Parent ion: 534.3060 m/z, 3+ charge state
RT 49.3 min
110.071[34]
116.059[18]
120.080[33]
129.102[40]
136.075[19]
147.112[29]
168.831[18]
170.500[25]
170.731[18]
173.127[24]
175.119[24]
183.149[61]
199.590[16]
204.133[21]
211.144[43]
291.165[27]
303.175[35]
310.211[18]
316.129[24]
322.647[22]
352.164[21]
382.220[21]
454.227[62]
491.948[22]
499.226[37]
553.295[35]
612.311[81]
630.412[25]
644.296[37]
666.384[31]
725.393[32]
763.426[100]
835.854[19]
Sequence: VDHFLIIPLVYGSK [99%]
Molecular formula: C78H121N17O19 | Matched intensity: 67% | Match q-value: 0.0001 | Stretches of unproven order: V1-H3, G12-S13
Peak identities:
763.426  y7
612.311  b5
454.227  y4
183.149  int IP-CO
211.144  int IP
129.102  y1-H2O
499.226  b4
553.295  y5
110.071  H immonium
120.080  F immonium
725.393  b6
666.384  y6
147.112  y1
291.165  y3
352.164  b3
382.220  y7++
136.075  Y immonium
310.211  int PLV

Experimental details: Protease: trypsin. Data were collected with HCD fragmentation on Orbitrap Exploris 480.